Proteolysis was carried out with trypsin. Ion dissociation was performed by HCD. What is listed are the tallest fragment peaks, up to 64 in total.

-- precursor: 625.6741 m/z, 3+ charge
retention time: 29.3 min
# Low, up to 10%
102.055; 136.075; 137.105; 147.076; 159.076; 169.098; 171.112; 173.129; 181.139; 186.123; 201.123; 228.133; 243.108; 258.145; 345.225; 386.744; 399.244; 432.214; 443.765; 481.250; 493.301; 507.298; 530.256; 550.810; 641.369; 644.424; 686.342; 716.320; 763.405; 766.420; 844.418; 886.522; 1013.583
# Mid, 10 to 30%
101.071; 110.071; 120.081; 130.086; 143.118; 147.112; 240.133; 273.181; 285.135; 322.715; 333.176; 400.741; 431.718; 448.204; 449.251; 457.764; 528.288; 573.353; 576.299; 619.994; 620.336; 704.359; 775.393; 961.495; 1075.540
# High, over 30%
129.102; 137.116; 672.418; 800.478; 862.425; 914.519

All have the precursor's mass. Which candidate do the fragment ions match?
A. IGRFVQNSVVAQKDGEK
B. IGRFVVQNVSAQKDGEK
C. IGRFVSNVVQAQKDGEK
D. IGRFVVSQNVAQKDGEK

Choose B, IGRFVVQNVSAQKDGEK. The number of matched b and y ions is 9 for A, 21 for B, 9 for C and 10 for D.

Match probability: 99%
Assignments: {"147.112": "y(1) +K", "333.176": "y(3) +GE", "448.204": "y(4) +D", "576.299": "y(5) +K", "704.359": "y(6) +Q", "775.393": "y(7) +A", "862.425": "y(8) +S", "431.718": "y(8)^2", "961.495": "y(9) +V", "481.250": "y(9)^2", "1075.540": "y(10) +N", "171.112": "b(2) +IG", "573.353": "b(5) +RFV", "672.418": "b(6) +V", "800.478": "b(7) +Q", "400.741": "b(7)^2", "914.519": "b(8) +N", "457.764": "b(8)^2", "1013.583": "b(9) +V", "507.298": "b(9)^2", "550.810": "b(10)^2 +S", "129.102": "y(1)-H2O", "130.086": "y(1)-NH3", "258.145": "y(2)-H2O", "686.342": "y(6)-H2O", "844.418": "y(8)-H2O", "449.251": "b(8)-NH3^2", "763.405": "b(14)-NH3^2", "143.118": "a(2)", "644.424": "a(6)", "886.522": "a(8)", "619.994": "parent-NH3^3", "159.076": "internal SA", "228.133": "internal VQ", "243.108": "internal QN", "101.071": "immonium Q", "102.055": "immonium E", "120.081": "immonium F"}